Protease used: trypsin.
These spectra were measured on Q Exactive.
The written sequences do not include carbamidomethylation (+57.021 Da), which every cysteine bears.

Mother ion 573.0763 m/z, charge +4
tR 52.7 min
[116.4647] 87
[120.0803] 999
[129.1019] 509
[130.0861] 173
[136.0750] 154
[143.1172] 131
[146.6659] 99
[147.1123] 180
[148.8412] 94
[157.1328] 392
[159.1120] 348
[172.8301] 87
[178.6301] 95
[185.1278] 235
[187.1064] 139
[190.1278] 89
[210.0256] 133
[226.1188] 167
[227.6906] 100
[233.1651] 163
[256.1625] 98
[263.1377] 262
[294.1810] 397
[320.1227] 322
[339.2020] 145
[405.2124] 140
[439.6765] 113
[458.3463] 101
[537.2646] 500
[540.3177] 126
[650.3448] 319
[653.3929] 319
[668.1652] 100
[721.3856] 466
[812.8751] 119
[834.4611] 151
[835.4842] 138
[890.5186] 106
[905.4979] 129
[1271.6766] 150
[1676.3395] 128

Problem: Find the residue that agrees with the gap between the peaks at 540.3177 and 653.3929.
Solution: A gap of 113.0752 fits leucine or isoleucine (L/I), residue mass 113.0841.

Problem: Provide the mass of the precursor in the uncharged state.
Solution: 2288.276 Da = 4 × (m/z − 1.00728).

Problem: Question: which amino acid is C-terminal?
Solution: K = lysine.

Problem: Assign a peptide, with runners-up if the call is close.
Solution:
1. SVKPQILSVFGDIALAIGGEFK: 99%

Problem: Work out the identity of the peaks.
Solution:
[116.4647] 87 n/a
[120.0803] 999 imm. F
[129.1019] 509 y1-18
[130.0861] 173 y1-17
[136.0750] 154 n/a
[143.1172] 131 n/a
[146.6659] 99 n/a
[147.1123] 180 y1
[148.8412] 94 n/a
[157.1328] 392 int. IA-28
[159.1120] 348 a2
[172.8301] 87 n/a
[178.6301] 95 n/a
[185.1278] 235 int. IA
[187.1064] 139 b2
[190.1278] 89 n/a
[210.0256] 133 n/a
[226.1188] 167 int. PQ
[227.6906] 100 n/a
[233.1651] 163 n/a
[256.1625] 98 int. ALA
[263.1377] 262 n/a
[294.1810] 397 y2
[320.1227] 322 int. FGD
[339.2020] 145 int. PQI
[405.2124] 140 y3-18
[439.6765] 113 n/a
[458.3463] 101 n/a
[537.2646] 500 y5
[540.3177] 126 b5
[650.3448] 319 y6
[653.3929] 319 b6
[668.1652] 100 n/a
[721.3856] 466 y7
[812.8751] 119 n/a
[834.4611] 151 y8
[835.4842] 138 b8-18
[890.5186] 106 n/a
[905.4979] 129 y9
[1271.6766] 150 b12
[1676.3395] 128 n/a